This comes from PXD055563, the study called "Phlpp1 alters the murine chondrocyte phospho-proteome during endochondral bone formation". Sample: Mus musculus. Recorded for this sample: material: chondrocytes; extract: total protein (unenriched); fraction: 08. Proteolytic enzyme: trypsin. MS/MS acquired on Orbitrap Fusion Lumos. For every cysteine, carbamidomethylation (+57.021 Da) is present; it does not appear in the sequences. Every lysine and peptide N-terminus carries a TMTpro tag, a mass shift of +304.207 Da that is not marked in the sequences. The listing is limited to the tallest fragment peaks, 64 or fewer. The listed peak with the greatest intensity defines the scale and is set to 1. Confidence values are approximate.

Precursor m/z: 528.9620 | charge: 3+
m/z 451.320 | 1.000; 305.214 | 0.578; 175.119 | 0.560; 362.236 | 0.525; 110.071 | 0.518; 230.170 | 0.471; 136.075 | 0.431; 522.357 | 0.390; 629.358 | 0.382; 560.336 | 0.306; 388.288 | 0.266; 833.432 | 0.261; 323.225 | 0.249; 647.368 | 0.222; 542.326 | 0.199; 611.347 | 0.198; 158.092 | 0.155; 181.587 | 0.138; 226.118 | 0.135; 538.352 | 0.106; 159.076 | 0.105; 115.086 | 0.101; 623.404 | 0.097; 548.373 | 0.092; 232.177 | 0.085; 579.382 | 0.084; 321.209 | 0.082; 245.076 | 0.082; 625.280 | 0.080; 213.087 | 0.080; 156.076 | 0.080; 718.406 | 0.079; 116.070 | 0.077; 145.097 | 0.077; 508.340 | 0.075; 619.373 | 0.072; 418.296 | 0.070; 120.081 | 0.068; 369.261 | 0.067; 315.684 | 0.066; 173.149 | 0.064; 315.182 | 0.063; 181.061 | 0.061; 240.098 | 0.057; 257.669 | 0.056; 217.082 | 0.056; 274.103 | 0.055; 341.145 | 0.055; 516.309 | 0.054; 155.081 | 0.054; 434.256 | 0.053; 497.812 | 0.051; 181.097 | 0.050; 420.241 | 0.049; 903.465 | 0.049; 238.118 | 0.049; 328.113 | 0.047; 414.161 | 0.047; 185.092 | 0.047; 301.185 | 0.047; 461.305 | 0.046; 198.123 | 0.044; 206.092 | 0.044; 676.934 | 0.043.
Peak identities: 451.32: y1 | 522.36: y2 | 623.40: y3 | 362.24: b1 | 560.34: b3 | 647.37: b4 | 718.41: b5 | 833.43: b6 | 542.33: b3-H2O | 629.36: b4-H2O | 619.37: a4 | 274.10: SAD internal | 305.21: whole tag
Sequence: GPTSADETAK [0.99]
Mods: only the fixed ones | Calculated mass: 1583.8652 Da | Precursor mass error: -0.6 ppm | Share of listed intensity explained: 42% | Protein: tRNA (guanine(27)-N(2))-dimethyltransferase (Trmt1l, A2RSY6)